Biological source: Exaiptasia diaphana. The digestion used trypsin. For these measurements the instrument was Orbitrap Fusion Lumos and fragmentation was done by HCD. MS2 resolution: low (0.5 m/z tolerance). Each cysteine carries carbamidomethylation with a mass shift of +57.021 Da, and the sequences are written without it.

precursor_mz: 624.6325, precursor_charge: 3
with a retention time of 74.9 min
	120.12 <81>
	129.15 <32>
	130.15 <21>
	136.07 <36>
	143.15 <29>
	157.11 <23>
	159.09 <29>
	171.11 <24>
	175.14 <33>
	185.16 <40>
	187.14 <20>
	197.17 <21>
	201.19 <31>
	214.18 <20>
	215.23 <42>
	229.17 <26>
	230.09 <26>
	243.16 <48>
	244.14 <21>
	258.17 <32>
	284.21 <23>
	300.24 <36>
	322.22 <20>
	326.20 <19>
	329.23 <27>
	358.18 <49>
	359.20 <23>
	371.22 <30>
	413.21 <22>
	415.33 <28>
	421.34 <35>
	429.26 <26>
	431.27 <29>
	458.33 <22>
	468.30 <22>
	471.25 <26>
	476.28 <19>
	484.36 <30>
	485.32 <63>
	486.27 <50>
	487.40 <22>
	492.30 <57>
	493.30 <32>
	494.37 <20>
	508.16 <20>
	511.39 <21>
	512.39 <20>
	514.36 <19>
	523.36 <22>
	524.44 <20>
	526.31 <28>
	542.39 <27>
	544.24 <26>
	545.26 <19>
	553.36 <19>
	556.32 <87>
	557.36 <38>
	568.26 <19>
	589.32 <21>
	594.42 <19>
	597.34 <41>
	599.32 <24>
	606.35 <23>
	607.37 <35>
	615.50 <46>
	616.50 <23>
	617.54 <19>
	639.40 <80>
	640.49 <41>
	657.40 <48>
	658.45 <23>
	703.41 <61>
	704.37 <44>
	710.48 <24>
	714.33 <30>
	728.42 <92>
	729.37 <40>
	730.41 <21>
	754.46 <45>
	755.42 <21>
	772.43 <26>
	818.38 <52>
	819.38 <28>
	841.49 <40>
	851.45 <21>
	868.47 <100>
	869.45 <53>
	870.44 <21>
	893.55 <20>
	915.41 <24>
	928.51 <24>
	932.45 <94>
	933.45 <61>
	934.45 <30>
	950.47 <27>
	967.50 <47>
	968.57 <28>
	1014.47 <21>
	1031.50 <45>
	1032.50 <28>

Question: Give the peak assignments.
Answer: 175.14 y1, 322.22 y2, 485.32 y3, 556.32 y4, 703.41 y5, 818.38 y6, 932.45 y7, 1031.50 y8, 243.16 b2, 358.18 b3, 542.39 b5, 657.40 b6, 728.42 b7, 841.49 b8, 421.34 b8^2, 915.41 y7-NH3, 639.40 b6-H2O, 215.23 a2, 514.36 a5, 120.12 imm(F), 136.07 imm(Y), 557.36 y4 13C, 640.49 b6-H2O 13C, 658.45 b6 13C, 729.37 b7 13C, 819.38 y6 13C, 933.45 y7 13C, 1032.50 y8 13C

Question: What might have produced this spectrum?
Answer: LEDLADAIVNDFAYM(ox)R, probability 99%

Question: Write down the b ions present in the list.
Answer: b2, b3, b5, b6, b7 and b8.